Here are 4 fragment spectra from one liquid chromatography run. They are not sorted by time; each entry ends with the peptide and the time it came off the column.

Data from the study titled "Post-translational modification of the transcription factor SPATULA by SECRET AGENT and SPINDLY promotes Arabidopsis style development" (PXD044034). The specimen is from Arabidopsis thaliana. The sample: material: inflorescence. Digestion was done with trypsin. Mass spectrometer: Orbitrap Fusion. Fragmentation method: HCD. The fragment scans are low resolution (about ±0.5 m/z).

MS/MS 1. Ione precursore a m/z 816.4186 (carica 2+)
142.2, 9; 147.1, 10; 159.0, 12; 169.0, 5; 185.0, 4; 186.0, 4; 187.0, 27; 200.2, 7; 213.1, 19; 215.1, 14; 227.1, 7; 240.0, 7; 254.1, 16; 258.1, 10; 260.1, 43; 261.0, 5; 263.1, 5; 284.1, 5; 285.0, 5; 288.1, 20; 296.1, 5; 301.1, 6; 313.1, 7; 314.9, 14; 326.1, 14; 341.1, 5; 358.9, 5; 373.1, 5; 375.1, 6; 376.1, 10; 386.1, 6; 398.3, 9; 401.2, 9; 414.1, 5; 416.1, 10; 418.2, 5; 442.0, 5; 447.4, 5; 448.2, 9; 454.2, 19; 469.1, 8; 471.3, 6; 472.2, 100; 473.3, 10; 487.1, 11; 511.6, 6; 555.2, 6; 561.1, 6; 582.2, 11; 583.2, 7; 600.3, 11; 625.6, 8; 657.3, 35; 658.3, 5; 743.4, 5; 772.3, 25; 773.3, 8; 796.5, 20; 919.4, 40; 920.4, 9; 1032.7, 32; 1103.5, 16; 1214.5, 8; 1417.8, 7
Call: ITGEQALFDGQPDLK, probability 99%
Fragment matches: y4 472.2, y2 260.1, y8 919.4, y6 657.3, y9 1032.7, a2 187.0, y7 772.3, y4-H2O 454.2, y10 1103.5, b3-H2O 254.1, b2 215.1, b6 or y5 600.3, b6-H2O 582.2, y4 M+1 473.3, y1 147.1, y8 M+1 920.4, b4 401.2, y7 M+1 773.3, y11-NH3 1214.5, y13 1417.8, y3 375.1, y6 M+1 658.3, a4 373.1
Eluted at 60.5 min

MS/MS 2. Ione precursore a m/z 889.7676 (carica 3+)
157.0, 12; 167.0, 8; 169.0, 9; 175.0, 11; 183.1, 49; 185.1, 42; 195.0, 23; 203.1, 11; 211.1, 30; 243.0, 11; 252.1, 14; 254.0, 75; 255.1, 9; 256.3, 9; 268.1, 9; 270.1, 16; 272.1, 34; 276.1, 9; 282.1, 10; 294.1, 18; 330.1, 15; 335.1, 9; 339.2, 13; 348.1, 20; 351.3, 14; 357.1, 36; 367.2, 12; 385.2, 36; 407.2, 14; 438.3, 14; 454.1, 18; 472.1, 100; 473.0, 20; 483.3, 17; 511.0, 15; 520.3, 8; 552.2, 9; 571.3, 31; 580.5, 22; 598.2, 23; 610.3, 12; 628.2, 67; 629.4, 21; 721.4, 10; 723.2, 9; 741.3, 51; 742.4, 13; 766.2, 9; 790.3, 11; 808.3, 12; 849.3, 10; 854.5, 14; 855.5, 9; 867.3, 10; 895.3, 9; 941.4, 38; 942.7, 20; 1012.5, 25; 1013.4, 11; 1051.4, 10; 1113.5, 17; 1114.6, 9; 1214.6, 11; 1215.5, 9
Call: SSPLPSYYSPATTTTTASLIGVHGSGD, probability 99%
Fragment matches: y5 472.1, b3-H2O 254.0, y7 628.2, y8 741.3, y10 941.4, b4 385.2, b3 272.1, y6 571.3, y11 1012.5, y7 M+1 629.4, y5 M+1 473.0, y5-H2O 454.1, y12 1113.5, y9 854.5, y8 M+1 742.4, b4-H2O 367.2, y11 M+1 1013.4, y13 1214.6, b2 175.0, y12 M+1 1114.6, y13 M+1 1215.5, y4 335.1, y9 M+1 855.5, b8 895.3
Eluted at 66.9 min

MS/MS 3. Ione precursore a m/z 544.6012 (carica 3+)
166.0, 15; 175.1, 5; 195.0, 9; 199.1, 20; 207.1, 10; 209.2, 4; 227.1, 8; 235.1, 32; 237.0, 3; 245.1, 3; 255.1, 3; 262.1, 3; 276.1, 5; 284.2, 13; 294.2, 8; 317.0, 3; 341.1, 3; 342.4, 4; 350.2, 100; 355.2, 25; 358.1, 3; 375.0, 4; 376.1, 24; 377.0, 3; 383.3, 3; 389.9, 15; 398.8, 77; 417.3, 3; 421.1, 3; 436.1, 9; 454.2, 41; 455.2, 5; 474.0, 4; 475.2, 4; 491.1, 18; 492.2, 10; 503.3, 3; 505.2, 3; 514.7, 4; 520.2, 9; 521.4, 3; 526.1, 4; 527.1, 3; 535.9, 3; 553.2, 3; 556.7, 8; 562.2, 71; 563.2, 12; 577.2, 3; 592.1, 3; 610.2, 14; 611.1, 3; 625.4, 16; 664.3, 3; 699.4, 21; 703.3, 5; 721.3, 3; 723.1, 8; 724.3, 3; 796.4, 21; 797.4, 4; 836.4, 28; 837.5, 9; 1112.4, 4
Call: LIGVHGSGDPHADNSR, probability 99%
Fragment matches: y6(2+) 350.2, y7(2+) 398.8, y5 562.2, b9 836.4, a4 355.2, y3 376.1, y7 796.4, y6 699.4, a2 199.1, y4 491.1, y12(2+) 625.4, b3 284.2, y5 M+1 563.2, b9 M+1 837.5, b5 520.2, b2 227.1, y11(2+) 556.7, y1 175.1, y7 M+1 797.4, y11 1112.4, b2-H2O 209.2, b6 577.2, y3 M+1 377.0, y2-NH3 245.1, b5 M+1 521.4, b4 383.3, y2 262.1, b11(2+) 535.9, b7 664.3, b8 721.3
Eluted at 33.6 min

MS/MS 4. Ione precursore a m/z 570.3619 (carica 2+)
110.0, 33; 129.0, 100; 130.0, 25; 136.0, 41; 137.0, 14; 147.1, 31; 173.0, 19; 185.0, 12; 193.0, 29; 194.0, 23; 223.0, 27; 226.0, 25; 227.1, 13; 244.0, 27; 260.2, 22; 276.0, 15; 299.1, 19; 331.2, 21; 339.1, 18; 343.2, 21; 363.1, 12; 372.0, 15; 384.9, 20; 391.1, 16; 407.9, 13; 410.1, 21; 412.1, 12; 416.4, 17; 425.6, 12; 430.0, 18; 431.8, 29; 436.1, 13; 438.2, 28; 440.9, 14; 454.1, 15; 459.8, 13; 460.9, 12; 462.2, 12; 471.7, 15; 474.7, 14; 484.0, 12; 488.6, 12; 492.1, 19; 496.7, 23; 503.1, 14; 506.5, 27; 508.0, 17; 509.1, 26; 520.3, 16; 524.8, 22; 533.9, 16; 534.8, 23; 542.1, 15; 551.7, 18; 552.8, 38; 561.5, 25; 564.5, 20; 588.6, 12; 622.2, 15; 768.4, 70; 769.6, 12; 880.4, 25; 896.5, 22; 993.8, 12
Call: KDKPLGAVALK, probability 99%
Fragment matches: y1-H2O 129.0, y8 768.4, y1 147.1, b2 244.0, y10(2+) 506.5, b2-H2O 226.0, precursor-H2O(2+) 561.5, b9 880.4, y2 260.2, y9 896.5, y3 331.2, y8(2+) 384.9, b3 372.0, y8 M+1 769.6
Eluted at 39.6 min